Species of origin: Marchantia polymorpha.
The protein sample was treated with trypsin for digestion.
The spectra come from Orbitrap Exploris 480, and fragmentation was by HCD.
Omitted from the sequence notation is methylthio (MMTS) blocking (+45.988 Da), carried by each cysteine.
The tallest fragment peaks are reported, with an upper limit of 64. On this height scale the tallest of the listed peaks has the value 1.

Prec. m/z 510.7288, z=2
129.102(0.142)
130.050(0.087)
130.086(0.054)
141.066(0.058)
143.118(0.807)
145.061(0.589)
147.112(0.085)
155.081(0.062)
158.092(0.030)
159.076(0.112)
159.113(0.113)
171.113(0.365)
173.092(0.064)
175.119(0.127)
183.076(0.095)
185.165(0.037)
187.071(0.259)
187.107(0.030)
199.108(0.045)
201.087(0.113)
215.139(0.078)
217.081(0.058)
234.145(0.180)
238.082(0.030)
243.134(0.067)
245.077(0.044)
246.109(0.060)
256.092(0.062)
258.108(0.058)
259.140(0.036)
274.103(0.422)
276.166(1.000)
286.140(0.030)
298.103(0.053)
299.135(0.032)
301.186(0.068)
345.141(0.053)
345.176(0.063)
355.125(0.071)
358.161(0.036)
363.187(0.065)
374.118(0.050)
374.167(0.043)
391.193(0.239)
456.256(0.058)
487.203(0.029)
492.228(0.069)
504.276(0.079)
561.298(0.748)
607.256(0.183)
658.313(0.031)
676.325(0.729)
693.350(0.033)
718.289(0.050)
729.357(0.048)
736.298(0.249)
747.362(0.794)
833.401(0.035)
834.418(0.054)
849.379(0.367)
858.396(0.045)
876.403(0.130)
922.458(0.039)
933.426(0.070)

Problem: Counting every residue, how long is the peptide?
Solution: 10 residues.

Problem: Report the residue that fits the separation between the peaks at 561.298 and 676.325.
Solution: The gap equals 115.027 and corresponds to aspartate (D), which has a residue mass of 115.027.

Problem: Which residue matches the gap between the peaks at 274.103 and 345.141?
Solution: Observed 71.038, residue mass 71.037, matched to alanine (A).

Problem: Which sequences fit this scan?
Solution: SGEADGLDTR 90%

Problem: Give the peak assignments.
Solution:
  175.119 y1
  276.166 y2
  391.193 y3
  504.276 y4
  561.298 y5
  676.325 y6
  747.362 y7
  876.403 y8
  933.426 y9
  145.061 b2
  274.103 b3
  345.141 b4
  158.092 y1-NH3
  259.140 y2-NH3
  374.167 y3-NH3
  658.313 y6-H2O
  729.357 y7-H2O
  858.396 y8-H2O
  256.092 b3-H2O
  246.109 a3
  143.118 int(GL-CO)
  159.076 int(GE-CO)
  171.113 int(GL)
  173.092 int(EA-CO)
  183.076 int(EA-H2O)
  187.071 int(GE)
  201.087 int(EA)
  217.081 int(DT)
  258.108 int(GEA)
  286.140 int(DGL)

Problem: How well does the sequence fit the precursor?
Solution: Referenced to the computed m/z of 510.7333, the error is -8.7 ppm.